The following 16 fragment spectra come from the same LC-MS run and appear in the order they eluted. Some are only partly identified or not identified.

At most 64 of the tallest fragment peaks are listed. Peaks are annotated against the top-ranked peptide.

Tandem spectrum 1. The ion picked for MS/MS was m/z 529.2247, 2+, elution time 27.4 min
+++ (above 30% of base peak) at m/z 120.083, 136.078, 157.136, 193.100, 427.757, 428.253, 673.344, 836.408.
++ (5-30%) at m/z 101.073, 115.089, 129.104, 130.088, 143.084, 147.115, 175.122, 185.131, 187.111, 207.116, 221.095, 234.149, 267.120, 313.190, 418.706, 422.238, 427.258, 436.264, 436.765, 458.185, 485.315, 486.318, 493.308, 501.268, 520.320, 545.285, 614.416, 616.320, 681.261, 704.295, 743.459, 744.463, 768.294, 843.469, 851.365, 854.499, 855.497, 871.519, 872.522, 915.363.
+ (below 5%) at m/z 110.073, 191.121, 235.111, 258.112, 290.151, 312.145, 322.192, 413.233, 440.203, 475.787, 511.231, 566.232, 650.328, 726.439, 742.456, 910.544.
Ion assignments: {"y1 +R": 175.12, "y4 +M(+15.99)ED": 566.23, "y5 +D": 681.26, "y7 +FS": 915.36, "y7++": 458.19, "b2 +AA": 143.08, "b3 +F": 290.15, "b7": 768.29, "y6-CH4SO": 704.30, "y7-CH4SO": 851.37, "a2": 115.09, "Imm-F": 120.08}
Interpretation: AAFSDM(+15.99)EDR - high, 90%
PTMs: oxidation on M6; Theoretical neutral mass: 1056.4182 Da; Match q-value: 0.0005; Protein match: Protein GrpE (grpE, A0A5F0MBG9); Protein's organism: Carnobacterium divergens; Observed mass: 1056.435 Da; Residues whose order the peaks leave open: M6-E7

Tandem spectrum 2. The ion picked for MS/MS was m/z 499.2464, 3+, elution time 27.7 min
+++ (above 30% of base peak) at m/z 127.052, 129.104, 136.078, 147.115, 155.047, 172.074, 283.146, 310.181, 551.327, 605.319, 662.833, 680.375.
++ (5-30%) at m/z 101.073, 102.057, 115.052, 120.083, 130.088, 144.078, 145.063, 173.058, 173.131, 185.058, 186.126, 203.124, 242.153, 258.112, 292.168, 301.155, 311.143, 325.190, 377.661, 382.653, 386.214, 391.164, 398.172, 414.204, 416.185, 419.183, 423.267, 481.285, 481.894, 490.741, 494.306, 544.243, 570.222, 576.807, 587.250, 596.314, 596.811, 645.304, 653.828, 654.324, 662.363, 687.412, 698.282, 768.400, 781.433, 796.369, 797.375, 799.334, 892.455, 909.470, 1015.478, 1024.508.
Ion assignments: {"y1 +K": 147.12, "y2 +Y": 310.18, "y3 +I": 423.27, "y4 +A": 494.31, "y5 +G": 551.33, "y6 +E": 680.38, "y12++": 662.83, "b2 +GN": 172.07, "y1-H2O": 129.10, "y1-NH3": 130.09, "y2-H2O": 292.17, "y6-H2O": 662.36, "y12-H2O++": 653.83, "y12-NH3++": 654.32, "b2-NH3": 155.05, "b7-NH3": 698.28, "b8-NH3": 799.33, "a2": 144.08, "int GAI": 242.15, "int EGA": 258.11, "Imm-E": 102.06, "Imm-Y": 136.08}
Interpretation: GNNGEDKTEGAIYK - very high, 99%
PTMs: none; Theoretical neutral mass: 1494.6951 Da; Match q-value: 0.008; Protein match: Lipid II isoglutaminyl synthase (glutamine-hydrolyzing) subunit GatD (gatD, A0AAW9JP94); Protein's organism: Carnobacterium maltaromaticum; Observed mass: 1494.717 Da; Residues whose order the peaks leave open: G1-N2, N3-T8

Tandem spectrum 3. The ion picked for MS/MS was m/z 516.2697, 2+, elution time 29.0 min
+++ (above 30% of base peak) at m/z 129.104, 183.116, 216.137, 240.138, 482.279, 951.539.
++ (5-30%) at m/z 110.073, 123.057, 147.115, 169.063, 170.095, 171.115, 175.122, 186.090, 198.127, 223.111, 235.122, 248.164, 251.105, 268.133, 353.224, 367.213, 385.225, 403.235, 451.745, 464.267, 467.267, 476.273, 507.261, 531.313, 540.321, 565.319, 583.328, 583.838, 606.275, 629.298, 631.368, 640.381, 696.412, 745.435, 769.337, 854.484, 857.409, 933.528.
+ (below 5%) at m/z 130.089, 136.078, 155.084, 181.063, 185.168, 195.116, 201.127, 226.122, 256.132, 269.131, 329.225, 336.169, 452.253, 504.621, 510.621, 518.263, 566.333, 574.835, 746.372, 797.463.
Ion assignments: {"y1 +R": 175.12, "y3 +LD": 403.24, "y4 +D": 518.26, "y6 +DI": 746.37, "y7++ +R": 451.75, "b5": 629.30, "b7 +LD": 857.41, "y3-H2O": 385.23, "b2-NH3": 269.13, "precursor-H2O++": 507.26}
Interpretation: ERDIDLDR - high, 90%
PTMs: none; Theoretical neutral mass: 1030.5043 Da; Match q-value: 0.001; Protein match: ATP synthase epsilon chain (atpC, A0AAW8R7V2); Protein's organism: Carnobacterium divergens; Observed mass: 1030.525 Da; Residues whose order the peaks leave open: D3-I4, L6-D7

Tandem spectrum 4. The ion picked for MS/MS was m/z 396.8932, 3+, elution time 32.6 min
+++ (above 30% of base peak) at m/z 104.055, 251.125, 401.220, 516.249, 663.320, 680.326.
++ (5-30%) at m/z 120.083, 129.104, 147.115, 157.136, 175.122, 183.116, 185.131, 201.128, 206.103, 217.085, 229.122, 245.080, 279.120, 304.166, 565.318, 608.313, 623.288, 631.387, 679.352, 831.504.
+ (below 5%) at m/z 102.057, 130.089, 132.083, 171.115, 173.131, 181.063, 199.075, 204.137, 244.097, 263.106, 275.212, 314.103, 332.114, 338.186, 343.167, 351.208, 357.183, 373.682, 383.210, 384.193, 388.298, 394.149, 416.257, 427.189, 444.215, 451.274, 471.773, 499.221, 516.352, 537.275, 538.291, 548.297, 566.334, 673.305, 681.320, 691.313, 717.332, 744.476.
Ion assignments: {"y1 +K": 147.12, "y2 +K": 275.21, "y3 +I": 388.30, "y4 +Q": 516.35, "y5 +D": 631.39, "y6 +I": 744.48, "y7 +S": 831.50, "y7++": 416.26, "y9++ +DE": 538.29, "b2 +ID": 229.12, "y1-H2O": 129.10, "y1-NH3": 130.09, "y8-H2O++": 471.77, "b4-H2O": 427.19, "a2": 201.13, "Imm-E": 102.06}
Interpretation: IDESIDQIKK - high, 90%
PTMs: none; Theoretical neutral mass: 1187.6398 Da; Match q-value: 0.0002; Protein match: Aminopeptidase (CKN69_01890, A0A2R7ZYV4); Protein's organism: Carnobacterium divergens; Observed mass: 1187.658 Da; Residues whose order the peaks leave open: none

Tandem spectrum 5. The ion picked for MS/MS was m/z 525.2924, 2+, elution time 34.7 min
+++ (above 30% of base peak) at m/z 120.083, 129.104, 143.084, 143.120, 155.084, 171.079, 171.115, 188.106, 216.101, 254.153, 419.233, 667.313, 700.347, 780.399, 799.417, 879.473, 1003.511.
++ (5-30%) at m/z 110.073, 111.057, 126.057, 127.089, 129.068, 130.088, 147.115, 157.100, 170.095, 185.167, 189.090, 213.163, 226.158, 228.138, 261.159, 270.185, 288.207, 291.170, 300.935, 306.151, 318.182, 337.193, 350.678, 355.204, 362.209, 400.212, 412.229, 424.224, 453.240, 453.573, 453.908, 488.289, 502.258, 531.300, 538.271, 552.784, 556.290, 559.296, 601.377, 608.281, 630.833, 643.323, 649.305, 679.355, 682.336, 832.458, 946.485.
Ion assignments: {"y1 +K": 147.12, "y3 +GG": 261.16, "y4 +Y": 424.22, "y5 +N": 538.27, "y6 +E": 667.31, "y7 +I": 780.40, "y8 +V": 879.47, "b2 +AV": 171.12, "b3 +V": 270.19, "y1-H2O": 129.10, "y1-NH3": 130.09, "y6-H2O": 649.31, "a2": 143.12}
Interpretation: AVVIENYGGK - very high, 99%
PTMs: none; Theoretical neutral mass: 1048.5553 Da; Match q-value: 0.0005; Observed mass: 1048.570 Da; Residues whose order the peaks leave open: A1-V2

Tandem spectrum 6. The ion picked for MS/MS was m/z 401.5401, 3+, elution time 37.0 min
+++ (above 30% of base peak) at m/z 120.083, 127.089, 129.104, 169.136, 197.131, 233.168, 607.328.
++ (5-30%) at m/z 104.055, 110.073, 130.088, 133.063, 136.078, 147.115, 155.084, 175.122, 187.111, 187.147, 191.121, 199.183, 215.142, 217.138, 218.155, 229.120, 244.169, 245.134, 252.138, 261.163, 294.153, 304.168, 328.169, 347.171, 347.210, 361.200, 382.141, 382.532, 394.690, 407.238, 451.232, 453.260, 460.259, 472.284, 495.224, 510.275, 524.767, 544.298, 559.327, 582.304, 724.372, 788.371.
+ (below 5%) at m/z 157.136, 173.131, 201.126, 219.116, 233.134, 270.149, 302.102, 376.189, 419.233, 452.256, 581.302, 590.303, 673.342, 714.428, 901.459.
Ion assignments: {"y1 +K": 147.12, "y2 +M(+15.99)": 294.15, "y3 +L": 407.24, "y4 +H": 544.30, "y5 +E": 673.34, "y6 +D": 788.37, "y6++": 394.69, "y7 +I": 901.46, "y7++": 451.23, "y8++ +F": 524.77, "y9+++ +P": 382.53, "b2 +GP": 155.08, "y1-H2O": 129.10, "y1-NH3": 130.09, "y5-H2O++": 328.17, "y6-CH4SO": 724.37, "y7-CH4SO++": 419.23, "a2": 127.09, "int FID": 376.19, "int DEH": 382.14, "int IDEH": 495.22, "Imm-M": 104.06, "Imm-H": 110.07, "Imm-F": 120.08}
Interpretation: GPFIDEHLM(+15.99)K - very high, 99%
PTMs: oxidation on M9; Theoretical neutral mass: 1201.5801 Da; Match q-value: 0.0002; Protein match: Small ribosomal subunit protein uS19 (rpsS, A0A2R7ZUA7); Protein's organism: Carnobacterium divergens; Observed mass: 1201.598 Da; Residues whose order the peaks leave open: none

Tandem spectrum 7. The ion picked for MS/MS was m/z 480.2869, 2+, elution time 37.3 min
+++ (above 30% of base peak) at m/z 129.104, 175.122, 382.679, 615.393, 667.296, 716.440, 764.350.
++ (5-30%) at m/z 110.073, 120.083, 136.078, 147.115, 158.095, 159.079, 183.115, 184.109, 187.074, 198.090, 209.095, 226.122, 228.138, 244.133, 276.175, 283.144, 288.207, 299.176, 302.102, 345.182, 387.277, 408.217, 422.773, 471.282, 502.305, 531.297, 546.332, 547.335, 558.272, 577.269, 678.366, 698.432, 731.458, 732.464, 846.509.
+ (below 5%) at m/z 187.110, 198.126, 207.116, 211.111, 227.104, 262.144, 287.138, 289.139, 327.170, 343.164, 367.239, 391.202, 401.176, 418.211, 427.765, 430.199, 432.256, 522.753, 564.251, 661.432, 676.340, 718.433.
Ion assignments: {"y1 +R": 175.12, "y2 +L": 288.21, "y3 +V": 387.28, "y4 +D": 502.31, "y5 +L": 615.39, "y6 +T": 716.44, "y7++ +K": 422.77, "b2 +DK": 244.13, "b3 +T": 345.18, "y1-NH3": 158.10, "y6-H2O": 698.43, "b2-H2O": 226.12, "b2-NH3": 227.10, "b3-H2O": 327.17, "precursor-H2O++": 471.28}
Interpretation: DKTLDVLR - very high, 99%
PTMs: none; Theoretical neutral mass: 958.5447 Da; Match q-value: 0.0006; Protein match: Glycosyltransferase (CKN69_00240, A0A2R7ZXS3); Protein's organism: Carnobacterium divergens; Observed mass: 958.559 Da; Residues whose order the peaks leave open: none

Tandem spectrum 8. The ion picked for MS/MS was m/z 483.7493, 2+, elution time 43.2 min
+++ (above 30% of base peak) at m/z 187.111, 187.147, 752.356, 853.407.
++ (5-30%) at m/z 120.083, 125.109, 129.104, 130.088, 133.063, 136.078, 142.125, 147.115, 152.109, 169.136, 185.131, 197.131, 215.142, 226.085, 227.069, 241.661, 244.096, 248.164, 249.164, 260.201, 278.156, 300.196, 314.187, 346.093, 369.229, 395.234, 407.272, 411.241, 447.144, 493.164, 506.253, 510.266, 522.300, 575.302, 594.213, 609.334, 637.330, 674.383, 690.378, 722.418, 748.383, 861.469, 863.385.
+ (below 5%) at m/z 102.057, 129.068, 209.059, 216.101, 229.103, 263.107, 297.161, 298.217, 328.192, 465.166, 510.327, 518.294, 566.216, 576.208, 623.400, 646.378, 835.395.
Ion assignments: {"y1 +K": 147.12, "y2 +L": 260.20, "y3 +F": 407.27, "y4 +D": 522.30, "y5 +D": 637.33, "y6 +D": 752.36, "y7 +T": 853.41, "b2 +LT": 215.14, "y1-H2O": 129.10, "y1-NH3": 130.09, "y7-H2O": 835.40, "b2-H2O": 197.13, "a2": 187.15, "int DDD": 346.09, "int TDDD": 447.14, "int DDDF": 493.16, "Imm-F": 120.08}
Interpretation: LTDDDFLK - very high, 98%
PTMs: none; Theoretical neutral mass: 965.4706 Da; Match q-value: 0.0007; Observed mass: 965.484 Da; Residues whose order the peaks leave open: none

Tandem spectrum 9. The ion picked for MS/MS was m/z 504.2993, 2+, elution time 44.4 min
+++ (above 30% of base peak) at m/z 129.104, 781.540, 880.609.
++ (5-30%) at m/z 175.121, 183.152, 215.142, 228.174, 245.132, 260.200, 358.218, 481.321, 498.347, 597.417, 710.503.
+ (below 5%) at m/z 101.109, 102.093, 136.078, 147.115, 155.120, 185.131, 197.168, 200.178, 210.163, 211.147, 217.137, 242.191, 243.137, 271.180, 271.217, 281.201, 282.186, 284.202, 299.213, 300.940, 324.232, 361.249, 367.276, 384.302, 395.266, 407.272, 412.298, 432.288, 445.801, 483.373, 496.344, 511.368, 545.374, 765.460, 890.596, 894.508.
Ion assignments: {"y1 +K": 147.12, "y2 +I": 260.20, "y3 +T": 361.25, "y4 +A": 432.29, "y5 +L": 545.37, "y7 +GY": 765.46, "y8 +E": 894.51, "b2 +LE": 243.14, "y1-H2O": 129.10, "y2-H2O": 242.19, "a2": 215.14, "Imm-K": 101.11, "Imm-Y": 136.08}
Interpretation: LEGYLATIK - high, 90%
PTMs: none; Theoretical neutral mass: 1006.5699 Da; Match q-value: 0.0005; Observed mass: 1006.584 Da; Residues whose order the peaks leave open: G3-Y4

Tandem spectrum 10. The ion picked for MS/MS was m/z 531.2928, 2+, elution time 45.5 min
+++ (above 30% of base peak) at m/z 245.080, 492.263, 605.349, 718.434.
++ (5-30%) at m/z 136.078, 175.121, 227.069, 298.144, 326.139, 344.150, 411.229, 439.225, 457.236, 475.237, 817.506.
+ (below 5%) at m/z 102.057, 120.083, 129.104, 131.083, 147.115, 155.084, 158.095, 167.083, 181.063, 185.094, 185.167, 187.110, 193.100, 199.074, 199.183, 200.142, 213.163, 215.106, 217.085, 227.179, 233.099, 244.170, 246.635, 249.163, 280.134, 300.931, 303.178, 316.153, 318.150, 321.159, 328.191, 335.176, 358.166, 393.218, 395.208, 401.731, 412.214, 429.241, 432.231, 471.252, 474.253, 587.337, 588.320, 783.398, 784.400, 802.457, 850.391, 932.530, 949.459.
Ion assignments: {"y1 +R": 175.12, "y3 +GY": 395.21, "y4 +P": 492.26, "y4++": 246.64, "y5 +L": 605.35, "y5++": 303.18, "y6 +L": 718.43, "y7 +V": 817.51, "y8 +D": 932.53, "b2 +ED": 245.08, "b3 +V": 344.15, "b4 +L": 457.24, "y1-NH3": 158.10, "y2-NH3": 321.16, "y4-H2O": 474.25, "y4-NH3": 475.24, "y5-NH3": 588.32, "b2-H2O": 227.07, "b3-H2O": 326.14, "b4-H2O": 439.23, "a1": 102.06, "a2": 217.09, "a3": 316.15, "a4": 429.24, "int PG": 155.08, "int VL-CO": 185.17, "int DV-CO": 187.11, "int LL-CO": 199.18, "int VL": 213.16, "int DV": 215.11, "int LL": 227.18, "int PGY": 318.15, "int DVL": 328.19, "Imm-Y": 136.08}
Interpretation: EDVLLPGYR - very high, 99%
PTMs: none; Theoretical neutral mass: 1060.5553 Da; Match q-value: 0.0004; Protein match: Pyruvate dehydrogenase E1 component subunit alpha (pdhA, A0A2R8A0V9); Protein's organism: Carnobacterium divergens; Observed mass: 1060.571 Da; Residues whose order the peaks leave open: G7-Y8

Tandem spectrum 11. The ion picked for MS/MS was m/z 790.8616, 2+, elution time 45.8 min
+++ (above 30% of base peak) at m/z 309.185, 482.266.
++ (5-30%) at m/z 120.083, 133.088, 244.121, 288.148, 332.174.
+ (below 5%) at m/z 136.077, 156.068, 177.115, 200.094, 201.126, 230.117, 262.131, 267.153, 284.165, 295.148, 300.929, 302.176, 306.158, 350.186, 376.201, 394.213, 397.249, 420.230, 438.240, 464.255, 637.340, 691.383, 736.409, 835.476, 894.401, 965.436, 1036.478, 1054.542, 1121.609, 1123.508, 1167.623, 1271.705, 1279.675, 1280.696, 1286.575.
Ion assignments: {"y7": 894.40, "y8 +A": 965.44, "y9 +A": 1036.48, "y10 +S": 1123.51, "y11 +Y": 1286.58, "b2 +FF": 295.15, "a2": 267.15, "Imm-F": 120.08, "Imm-Y": 136.08}
Interpretation: FFYSAATEC(+57.02)ELDK - high, 90%
PTMs: carbamidomethylation on C9; Theoretical neutral mass: 1579.6865 Da; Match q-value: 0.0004; Observed mass: 1579.709 Da; Residues whose order the peaks leave open: T7-K13
Probable second peptide in the scan: STISANTAVVFASQGK, charge 2, m/z 790.93; its peaks: b3 302.18, y6 637.34, y7 736.41, y8 835.48, y11 1121.61, y13 1279.68

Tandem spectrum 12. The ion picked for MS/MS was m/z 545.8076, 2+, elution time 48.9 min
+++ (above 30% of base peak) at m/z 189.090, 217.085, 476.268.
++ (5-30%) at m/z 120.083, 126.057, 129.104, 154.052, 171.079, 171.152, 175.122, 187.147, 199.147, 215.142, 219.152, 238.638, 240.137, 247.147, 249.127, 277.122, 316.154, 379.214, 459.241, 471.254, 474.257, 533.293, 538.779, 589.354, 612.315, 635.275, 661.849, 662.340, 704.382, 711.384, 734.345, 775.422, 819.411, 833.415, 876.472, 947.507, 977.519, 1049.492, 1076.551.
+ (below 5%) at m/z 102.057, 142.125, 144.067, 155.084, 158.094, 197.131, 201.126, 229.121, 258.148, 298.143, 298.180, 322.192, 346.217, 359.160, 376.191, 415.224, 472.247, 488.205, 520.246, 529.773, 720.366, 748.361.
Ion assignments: {"y1 +R": 175.12, "y4 +NMI": 533.29, "y5 +E": 662.34, "y6 +L": 775.42, "y7 +T": 876.47, "y8 +T": 977.52, "b2 +IT": 215.14, "y1-NH3": 158.09, "y6-H2O++": 379.21, "b2-H2O": 197.13, "b3-H2O": 298.18, "a2": 187.15, "Imm-E": 102.06}
Interpretation: ITTLENMIR - high, 90%
PTMs: none; Theoretical neutral mass: 1089.5852 Da; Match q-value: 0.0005; Protein match: Transcription elongation factor GreA (greA, A0A2R8A0Z4); Protein's organism: Carnobacterium divergens; Observed mass: 1089.601 Da; Residues whose order the peaks leave open: N6-I8

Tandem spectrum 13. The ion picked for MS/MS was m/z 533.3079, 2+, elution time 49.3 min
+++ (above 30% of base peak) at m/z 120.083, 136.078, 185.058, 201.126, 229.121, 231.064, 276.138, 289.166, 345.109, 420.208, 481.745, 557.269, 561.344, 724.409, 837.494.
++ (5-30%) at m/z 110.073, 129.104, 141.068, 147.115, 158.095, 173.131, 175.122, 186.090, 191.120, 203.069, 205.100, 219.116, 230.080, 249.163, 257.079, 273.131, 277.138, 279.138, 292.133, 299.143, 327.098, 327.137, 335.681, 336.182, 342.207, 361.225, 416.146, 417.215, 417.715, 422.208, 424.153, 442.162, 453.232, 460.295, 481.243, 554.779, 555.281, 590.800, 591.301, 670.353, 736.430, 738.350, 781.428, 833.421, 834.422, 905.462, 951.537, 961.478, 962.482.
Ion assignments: {"y1 +R": 175.12, "y3 +VS": 361.23, "y4 +V": 460.30, "y5 +T": 561.34, "y6 +Y": 724.41, "y7 +L": 837.49, "b2 +DI": 229.12, "b3 +L": 342.21, "y1-NH3": 158.10, "a2": 201.13, "Imm-Y": 136.08}
Interpretation: DILYTVVSR - moderate, 70% or DLLYTAITR - very low, 25%
Different peptides fit this precursor.
Observed mass: 1064.601 Da

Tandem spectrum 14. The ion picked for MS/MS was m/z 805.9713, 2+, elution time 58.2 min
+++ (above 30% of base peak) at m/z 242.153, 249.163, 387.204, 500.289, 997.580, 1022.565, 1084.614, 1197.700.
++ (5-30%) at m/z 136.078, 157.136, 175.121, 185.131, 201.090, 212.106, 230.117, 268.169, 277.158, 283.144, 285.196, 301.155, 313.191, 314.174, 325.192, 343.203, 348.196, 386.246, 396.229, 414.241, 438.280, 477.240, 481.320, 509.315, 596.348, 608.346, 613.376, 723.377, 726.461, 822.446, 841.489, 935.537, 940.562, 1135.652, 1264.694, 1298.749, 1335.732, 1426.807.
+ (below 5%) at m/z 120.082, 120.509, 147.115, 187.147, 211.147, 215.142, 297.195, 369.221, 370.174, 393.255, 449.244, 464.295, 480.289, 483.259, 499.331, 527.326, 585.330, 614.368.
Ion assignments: {"y1 +R": 175.12, "y3 +PD": 387.20, "y4 +I": 500.29, "y5 +I": 613.38, "y6 +L": 726.46, "y7 +D": 841.49, "y8 +V": 940.56, "y9 +G": 997.58, "y10 +S": 1084.61, "y11 +I": 1197.70, "y12 +T": 1298.75, "y14 +GA": 1426.81, "b2 +AL": 185.13, "b3 +G": 242.15, "b4 +A": 313.19, "b5 +T": 414.24, "b6 +I": 527.33, "y3-NH3": 370.17, "y4-NH3": 483.26, "b5-H2O": 396.23, "b6-H2O": 509.32, "b7-H2O": 596.35, "a2": 157.14, "a4": 285.20, "a5": 386.25, "a6": 499.33, "int TI-CO": 187.15, "int IP": 211.15, "int GAT-H2O": 212.11, "int TI": 215.14, "int GAT": 230.12, "int LGAT": 343.20}
Interpretation: ALGATISGVDLIIPDR - very high, 99%
PTMs: none; Theoretical neutral mass: 1609.9039 Da; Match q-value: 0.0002; Protein match: Glutathione biosynthesis bifunctional protein GshAB (gshAB, A0AAW8R9R6); Protein's organism: Carnobacterium divergens; Observed mass: 1609.928 Da; Residues whose order the peaks leave open: A1-L2, P14-D15
Probable second peptide in the scan: YLAEISLVDQSFVK, charge 2, m/z 806.44; its peaks: y1 147.12, b2 277.16, b3 348.20, y3 393.26, b4 477.24, y4 480.29, y5 608.35, y6 723.38, y7 822.45, y8 935.54, y9 1022.57, y10 1135.65, y11 1264.69, y12 1335.73

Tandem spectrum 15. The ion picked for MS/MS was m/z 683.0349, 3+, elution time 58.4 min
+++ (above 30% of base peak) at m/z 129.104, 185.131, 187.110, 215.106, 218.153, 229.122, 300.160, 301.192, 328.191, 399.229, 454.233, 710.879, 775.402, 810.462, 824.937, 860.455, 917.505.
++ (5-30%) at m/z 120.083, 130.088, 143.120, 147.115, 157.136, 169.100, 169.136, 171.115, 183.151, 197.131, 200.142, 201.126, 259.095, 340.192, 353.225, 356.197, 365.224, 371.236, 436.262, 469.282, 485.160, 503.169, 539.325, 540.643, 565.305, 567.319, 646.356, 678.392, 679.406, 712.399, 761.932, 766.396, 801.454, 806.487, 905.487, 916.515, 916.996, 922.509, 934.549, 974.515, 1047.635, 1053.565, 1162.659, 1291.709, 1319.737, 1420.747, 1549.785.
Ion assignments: {"y1 +K": 147.12, "y2 +A": 218.15, "y3 +F": 365.22, "y4 +A": 436.26, "y5 +E": 565.31, "y6 +L": 678.39, "y7 +K": 806.49, "y8 +Q": 934.55, "y9 +I": 1047.64, "y10 +D": 1162.66, "y11 +E": 1291.71, "y11++": 646.36, "y12 +E": 1420.75, "y12++": 710.88, "y13 +E": 1549.79, "y13++": 775.40, "y14++ +V": 824.94, "y15++ +A": 860.46, "y16++ +L": 917.00, "y17++ +D": 974.52, "b2 +VD": 215.11, "b3 +L": 328.19, "b4 +A": 399.23, "y1-H2O": 129.10, "y1-NH3": 130.09, "y2-H2O": 200.14, "y2-NH3": 201.13, "y13-H2O++": 766.40, "a2": 187.11, "a4": 371.24, "int AV-CO": 143.12, "int LA-CO": 157.14, "int AV": 171.12, "int LA": 185.13, "int DL": 229.12, "int EE": 259.10, "int DLA": 300.16, "int EEED": 503.17, "Imm-F": 120.08, "y16++ isotope": 917.51}
Interpretation: VDLAVEEEDIQKLEAFAK - very high, 99%
PTMs: none; Theoretical neutral mass: 2046.0521 Da; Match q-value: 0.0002; Protein match: Flavodoxin (CKN69_01900, A0A2R7ZZI7); Protein's organism: Carnobacterium divergens; Observed mass: 2046.083 Da; Residues whose order the peaks leave open: none

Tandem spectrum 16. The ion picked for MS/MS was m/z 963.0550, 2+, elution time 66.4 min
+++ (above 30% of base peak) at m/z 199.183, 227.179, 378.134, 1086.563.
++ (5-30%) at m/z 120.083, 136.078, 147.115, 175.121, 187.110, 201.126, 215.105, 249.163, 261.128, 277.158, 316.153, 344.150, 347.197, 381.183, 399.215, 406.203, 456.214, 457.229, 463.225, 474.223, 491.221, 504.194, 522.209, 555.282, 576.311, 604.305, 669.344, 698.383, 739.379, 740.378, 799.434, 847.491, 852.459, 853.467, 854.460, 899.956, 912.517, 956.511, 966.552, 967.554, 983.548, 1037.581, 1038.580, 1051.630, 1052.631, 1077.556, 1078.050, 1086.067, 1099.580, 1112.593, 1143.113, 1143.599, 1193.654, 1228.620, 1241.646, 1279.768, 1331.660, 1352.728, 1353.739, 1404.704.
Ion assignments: {"y1 +K": 147.12, "y3 +AE": 347.20, "y9": 1051.63, "b2 +IY": 277.16, "b3 +E": 406.20, "b11": 1352.73, "a2": 249.16, "Imm-Y": 136.08, "y9 isotope": 1052.63}
Interpretation: IYEIQNIVEHILIAEK - high, 90%
PTMs: none; Theoretical neutral mass: 1924.0670 Da; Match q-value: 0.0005; Observed mass: 1924.095 Da; Residues whose order the peaks leave open: I1-Y2, I4-I7, V8-I11, A14-E15
Probable second peptide in the scan: DVTGTVDSIALIASSIM(+15.99)SK, charge 2, m/z 962.52; its peaks: b2 215.11, b3 316.15, y3 381.18, b5 474.22, y7 739.38, y8 852.46

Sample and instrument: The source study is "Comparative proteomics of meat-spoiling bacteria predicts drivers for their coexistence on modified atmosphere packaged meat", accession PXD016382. Conditions of this sample: material: bacterial cells; medium: meat simulation medium; time: exponential growth phase. Peptides were generated by digestion with trypsin. Instrument: Q Exactive HF-X; fragmentation: HCD.